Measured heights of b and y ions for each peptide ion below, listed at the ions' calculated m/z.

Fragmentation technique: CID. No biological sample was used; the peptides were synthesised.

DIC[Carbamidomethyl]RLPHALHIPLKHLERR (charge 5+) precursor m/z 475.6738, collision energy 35
166.114 2 y2(2+)
175.119 2 y1
287.177 2 y4(2+)
331.220 3 y2
350.217 79 y8(3+)
355.706 4 y5(2+)
387.912 10 y9(3+)
389.149 1 b3
405.213 9 b10(3+)
419.754 10 y6(2+)
433.598 7 y10(3+)
442.908 6 b11(3+)
446.727 5 b7(2+)
460.263 2 y3
482.245 2 b8(2+)
494.972 5 y12(3+)
524.822 85 y8(2+)
538.787 8 b9(2+)
540.658 5 y13(3+)
545.250 1 b4
555.652 2 b14(3+)
573.009 6 y14(3+)
573.347 2 y4
581.364 3 y9(2+)
607.317 100 b10(2+)
649.894 8 y10(2+)
658.334 2 b5
663.859 25 b11(2+)
682.047 4 b17(3+)
1076.567 3 b9

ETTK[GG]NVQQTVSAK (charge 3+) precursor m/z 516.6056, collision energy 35
305.182 7 y3
317.182 2 y6(2+)
381.211 9 y7(2+)
394.201 4 b6(2+)
404.250 5 y4
430.745 10 y8(2+)
458.230 3 b7(2+)
487.767 16 y9(2+)
505.298 100 y5
608.836 2 y10(2+)
633.357 27 y6
659.360 8 y11(2+)
761.415 19 y7

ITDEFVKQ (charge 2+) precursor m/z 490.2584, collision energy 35
147.076 20 y1
215.139 33 b2
261.158 2 y4(2+)
275.171 39 y2
325.679 2 y5(2+)
330.166 9 b3
374.240 35 y3
383.193 4 y6(2+)
417.224 7 b7(2+)
433.716 11 y7(2+)
459.209 30 b4
521.308 22 y4
606.277 15 b5
650.351 20 y5
705.345 50 b6
765.378 100 y6
833.440 35 b7
866.425 26 y7

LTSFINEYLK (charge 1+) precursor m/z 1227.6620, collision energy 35
423.260 19 y3
449.239 9 b4
552.303 31 y4
562.324 10 b5
666.346 100 y5
676.366 9 b6
779.430 39 y6
805.409 38 b7
926.498 41 y7
968.472 63 b8
1013.530 72 y8
1081.556 31 b9
1114.578 13 y9

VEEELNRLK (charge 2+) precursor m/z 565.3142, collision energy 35
229.118 26 b2
260.197 5 y2
322.216 3 y5(2+)
358.161 9 b3
386.737 5 y6(2+)
416.298 8 y3
435.719 7 b7(2+)
451.259 100 y7(2+)
487.203 11 b4
492.261 1 b8(2+)
515.780 49 y8(2+)
530.341 35 y4
600.288 2 b5
643.425 37 y5
772.468 34 y6
870.432 17 b7
901.510 56 y7
983.516 32 b8
1030.553 4 y8

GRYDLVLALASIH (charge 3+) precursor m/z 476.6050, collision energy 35
156.077 3 y1
246.614 1 b4(2+)
269.161 8 y2
270.661 6 y5(2+)
306.179 8 y6(2+)
352.690 20 b6(2+)
356.193 40 y3
362.721 52 y7(2+)
377.193 3 b3
409.232 58 b7(2+)
412.255 14 y8(2+)
427.230 87 y4
444.751 100 b8(2+)
468.797 37 y9(2+)
492.220 1 b4
501.293 90 b9(2+)
536.811 38 b10(2+)
540.314 52 y5
580.327 21 b11(2+)
605.304 16 b5
607.843 5 y11(2+)
611.351 30 y6
636.869 20 b12(2+)
704.373 37 b6
724.435 15 y7
817.457 13 b7
823.504 2 y8
888.494 19 b8

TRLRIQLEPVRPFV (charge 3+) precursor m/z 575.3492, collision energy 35
258.156 1 b2
357.719 4 y6(2+)
362.207 4 y3
371.240 2 b3
384.746 2 b6(2+)
441.288 3 b7(2+)
505.809 23 b8(2+)
518.309 7 y4
527.341 10 b4
542.811 100 y9(2+)
554.335 5 b9(2+)
603.870 7 b10(2+)
617.377 3 y5
640.425 1 b5
677.404 3 y11(2+)
681.920 4 b11(2+)
714.430 29 y6
733.946 15 y12(2+)
803.981 4 b13(2+)
843.472 4 y7
956.556 2 y8